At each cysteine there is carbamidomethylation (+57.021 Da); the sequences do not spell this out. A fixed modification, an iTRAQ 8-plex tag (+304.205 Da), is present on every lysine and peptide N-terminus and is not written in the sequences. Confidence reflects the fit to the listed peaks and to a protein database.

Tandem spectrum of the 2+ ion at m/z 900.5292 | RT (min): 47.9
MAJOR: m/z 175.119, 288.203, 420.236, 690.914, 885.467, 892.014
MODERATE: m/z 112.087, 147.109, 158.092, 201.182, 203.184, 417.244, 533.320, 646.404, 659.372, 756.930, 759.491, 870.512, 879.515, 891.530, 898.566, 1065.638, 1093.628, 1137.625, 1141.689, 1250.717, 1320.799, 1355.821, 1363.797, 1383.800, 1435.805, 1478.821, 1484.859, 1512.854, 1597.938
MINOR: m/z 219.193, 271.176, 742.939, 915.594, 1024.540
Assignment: DILLRPELEELR
Conf.: 99%
Next best: none in contention
Modified residues: only the fixed ones | Precursor error: -1.2 ppm | Backbone bonds with an ion: 9 of 11 | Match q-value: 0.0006 | Residues the ladder does not order: P6-E7, L8-E9
Fragment matches: 112.087 [Imm-R-NH3] | 158.092 [y1-NH3+] | 175.119 [y1+] | 271.176 [y2-NH3+] | 288.203 [y2+] | 417.244 [y3+] | 420.236 [b1+] | 533.320 [b2+] | 646.404 [b3+] | 659.372 [y5+] | 690.914 [y11++] | 756.930 [b10++] | 759.491 [b4+] | 885.467 [y7+] | 891.530 [parent-H2O++] | 892.014 [parent-NH3++] | 898.566 [b5-NH3+] | 915.594 [b5+] | 1024.540 [y8-NH3+] | 1137.625 [y9-NH3+] | 1141.689 [b7+] | 1250.717 [y10-NH3+] | 1363.797 [y11-NH3+] | 1484.859 [a10+] | 1512.854 [b10+]

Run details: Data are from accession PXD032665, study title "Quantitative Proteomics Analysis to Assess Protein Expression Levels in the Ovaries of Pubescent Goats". Sample species: Capra hircus. Proteins were cut into peptides with trypsin. Instrument for these spectra: Q Exactive HF.